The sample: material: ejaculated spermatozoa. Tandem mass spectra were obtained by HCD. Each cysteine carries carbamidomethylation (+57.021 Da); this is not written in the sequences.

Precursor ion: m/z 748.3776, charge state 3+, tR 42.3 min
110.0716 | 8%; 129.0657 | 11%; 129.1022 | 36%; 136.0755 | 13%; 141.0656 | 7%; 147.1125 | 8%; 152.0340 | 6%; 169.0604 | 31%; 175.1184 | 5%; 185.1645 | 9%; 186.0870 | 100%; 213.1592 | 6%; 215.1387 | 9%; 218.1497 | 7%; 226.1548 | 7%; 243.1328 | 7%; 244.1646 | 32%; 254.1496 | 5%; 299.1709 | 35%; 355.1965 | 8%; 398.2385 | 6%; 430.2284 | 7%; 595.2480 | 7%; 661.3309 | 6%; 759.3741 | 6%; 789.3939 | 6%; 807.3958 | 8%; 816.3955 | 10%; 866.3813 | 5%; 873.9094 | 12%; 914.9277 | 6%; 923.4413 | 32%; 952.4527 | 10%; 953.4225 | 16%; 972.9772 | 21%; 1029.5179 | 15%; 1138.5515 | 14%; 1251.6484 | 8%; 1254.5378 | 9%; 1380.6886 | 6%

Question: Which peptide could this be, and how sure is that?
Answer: {"GQLVVDNHEISVYQCKEPK": 0.99}

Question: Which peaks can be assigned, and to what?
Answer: 147.1125 = y1 +K; 244.1646 = y2 +P; 661.3309 = y5 +CKE; 789.3939 = y6 +Q; 952.4527 = y7 +Y; 1138.5515 = y9 +SV; 1251.6484 = y10 +I; 1380.6886 = y11 +E; 759.3741 = y12++ +H; 816.3955 = y13++ +N; 873.9094 = y14++ +D; 923.4413 = y15++ +V; 972.9772 = y16++ +V; 1029.5179 = y17++ +L; 186.0870 = b2 +GQ; 299.1709 = b3 +L; 398.2385 = b4 +V; 129.1022 = y1-H2O; 226.1548 = y2-H2O; 355.1965 = y3-H2O; 807.3958 = y13-H2O++; 914.9277 = y15-NH3++; 169.0604 = b2-NH3; 185.1645 = int. LV-CO; 213.1592 = int. LV; 215.1387 = int. EI-CO; 243.1328 = int. EI; 110.0716 = imm. H; 136.0755 = imm. Y

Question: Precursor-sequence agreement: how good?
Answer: We calculate m/z 748.3757, so the error is +2.6 ppm.